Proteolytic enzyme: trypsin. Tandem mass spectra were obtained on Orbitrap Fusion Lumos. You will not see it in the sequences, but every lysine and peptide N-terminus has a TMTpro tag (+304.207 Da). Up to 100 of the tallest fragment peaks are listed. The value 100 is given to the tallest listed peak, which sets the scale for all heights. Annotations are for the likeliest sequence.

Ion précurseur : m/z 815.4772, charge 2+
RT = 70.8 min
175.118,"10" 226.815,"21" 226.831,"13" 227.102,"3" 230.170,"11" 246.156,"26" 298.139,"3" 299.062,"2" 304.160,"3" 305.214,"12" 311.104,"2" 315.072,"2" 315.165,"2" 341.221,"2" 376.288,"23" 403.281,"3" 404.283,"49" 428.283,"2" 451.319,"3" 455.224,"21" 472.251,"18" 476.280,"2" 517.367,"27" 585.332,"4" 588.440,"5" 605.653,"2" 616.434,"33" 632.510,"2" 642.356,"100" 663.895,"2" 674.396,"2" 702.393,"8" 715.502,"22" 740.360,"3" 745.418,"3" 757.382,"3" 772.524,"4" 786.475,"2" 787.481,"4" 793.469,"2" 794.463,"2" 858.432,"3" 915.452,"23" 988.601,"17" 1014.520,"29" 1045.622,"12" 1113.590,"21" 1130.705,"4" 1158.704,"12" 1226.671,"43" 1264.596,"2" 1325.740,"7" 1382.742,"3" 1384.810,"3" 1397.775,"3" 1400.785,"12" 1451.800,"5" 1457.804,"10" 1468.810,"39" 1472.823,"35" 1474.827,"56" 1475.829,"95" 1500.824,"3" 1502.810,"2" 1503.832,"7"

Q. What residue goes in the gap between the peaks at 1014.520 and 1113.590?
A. Taking the difference yields 99.070, in agreement with valine (V), residue mass 99.068.

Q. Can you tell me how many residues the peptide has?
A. A total of 13 residues.

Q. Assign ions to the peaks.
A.
| m/z | ion |
|---|---|
| 175.118 | y1 |
| 227.102 | internal-PE |
| 246.156 | y2 |
| 298.139 | internal-PEA |
| 305.214 | whole tag |
| 376.288 | a1 |
| 404.283 | b1 |
| 455.224 | y4-NH3 |
| 472.251 | y4 |
| 517.367 | b2 |
| 585.332 | y5 |
| 588.440 | a3 |
| 616.434 | b3 |
| 642.356 | y6 |
| 715.502 | b4 |
| 740.360 | y7-NH3 |
| 757.382 | y7 |
| 772.524 | b5 |
| 858.432 | y8 |
| 915.452 | y9 |
| 988.601 | b7 |
| 1014.520 | y10 |
| 1045.622 | b8 |
| 1113.590 | y11 |
| 1130.705 | a9 |
| 1158.704 | b9 |
| 1226.671 | y12 |
| 1384.810 | b11 |

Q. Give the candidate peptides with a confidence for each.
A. VLVVGTDGIPEAR (high)

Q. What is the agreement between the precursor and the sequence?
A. Theoretical m/z = 815.4784, thus error = -1.4 ppm.

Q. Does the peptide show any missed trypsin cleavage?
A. Zero missed sites.